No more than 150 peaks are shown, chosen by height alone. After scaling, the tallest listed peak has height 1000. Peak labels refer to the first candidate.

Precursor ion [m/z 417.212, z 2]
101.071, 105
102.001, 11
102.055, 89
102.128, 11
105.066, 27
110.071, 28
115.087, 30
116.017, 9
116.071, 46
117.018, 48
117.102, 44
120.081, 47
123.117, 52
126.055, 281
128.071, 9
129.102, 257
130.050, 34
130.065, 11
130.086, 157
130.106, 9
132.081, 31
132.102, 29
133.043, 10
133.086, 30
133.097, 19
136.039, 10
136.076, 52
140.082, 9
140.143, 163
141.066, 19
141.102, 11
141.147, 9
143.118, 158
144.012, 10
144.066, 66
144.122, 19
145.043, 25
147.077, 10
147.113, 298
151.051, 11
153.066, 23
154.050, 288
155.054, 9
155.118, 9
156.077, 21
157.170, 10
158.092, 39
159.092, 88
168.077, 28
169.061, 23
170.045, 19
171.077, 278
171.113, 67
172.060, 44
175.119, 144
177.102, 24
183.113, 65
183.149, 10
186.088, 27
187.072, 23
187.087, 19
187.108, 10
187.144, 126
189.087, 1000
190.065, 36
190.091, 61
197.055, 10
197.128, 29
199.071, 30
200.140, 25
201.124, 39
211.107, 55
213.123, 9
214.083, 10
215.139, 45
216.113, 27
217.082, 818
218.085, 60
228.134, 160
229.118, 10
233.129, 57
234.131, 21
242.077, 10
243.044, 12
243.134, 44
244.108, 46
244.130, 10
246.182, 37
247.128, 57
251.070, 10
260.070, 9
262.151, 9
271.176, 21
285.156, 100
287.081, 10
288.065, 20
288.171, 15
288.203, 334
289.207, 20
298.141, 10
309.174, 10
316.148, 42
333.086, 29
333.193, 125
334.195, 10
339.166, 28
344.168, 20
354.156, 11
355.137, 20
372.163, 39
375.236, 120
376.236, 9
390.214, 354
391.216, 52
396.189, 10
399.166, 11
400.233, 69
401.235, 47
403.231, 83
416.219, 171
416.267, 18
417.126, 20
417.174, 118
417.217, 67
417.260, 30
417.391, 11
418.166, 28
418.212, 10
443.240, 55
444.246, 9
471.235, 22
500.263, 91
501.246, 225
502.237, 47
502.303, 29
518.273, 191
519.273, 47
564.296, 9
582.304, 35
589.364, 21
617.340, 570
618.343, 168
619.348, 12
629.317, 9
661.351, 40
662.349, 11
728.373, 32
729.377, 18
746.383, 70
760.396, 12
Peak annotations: 147.113: y1 +K; 333.193: y2 +W; 390.214: y3 +G; 518.273: y4 +Q; 617.340: y5 +V; 309.174: y5 2+; 746.383: y6 +E; 217.082: b2 +SE; 316.148: b3 +V; 129.102: y1-H2O; 130.086: y1-NH3; 500.263: y4-H2O; 501.246: y4-NH3; 728.373: y6-H2O; 199.071: b2-H2O; 298.141: b3-H2O; 189.087: a2; 158.092: internal-QG-CO; 186.088: internal-QG; 200.140: internal-VQ-CO; 201.124: internal-EV-CO; 211.107: internal-EV-H2O; 216.113: internal-GW-CO; 228.134: internal-VQ; 229.118: internal-EV; 244.108: internal-GW; 285.156: internal-VQG; 471.235: internal-VQGW; 101.071: imm Q; 102.055: imm E; 159.092: imm W; 190.091: a2 isotope; 218.085: b2 isotope; 334.195: y2 isotope; 391.216: y3 isotope; 519.273: y4 isotope; 618.343: y5 isotope; 619.348: y5 2nd isotope; 729.377: y6-H2O isotope
Putative IDs:
1) SEVQGWK (very strong)
Chemical formula: C37H56N10O12 | Calculated monoisotopic mass: 832.4079 Da | Explained intensity: 54% | Bond coverage: 6 of 6 | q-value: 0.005 | From protein: Serpin A12 (SERPINA12, Q8IW75) | Residues: 34-40 | Specificity: one end was not made by the enzyme

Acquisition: Organism: Homo sapiens. Sample details: material: skin stratum corneum (tape strip); clinical group: normal skin. Enzymatic digestion was performed using trypsin. Mass spectrometer Q Exactive, fragmentation HCD.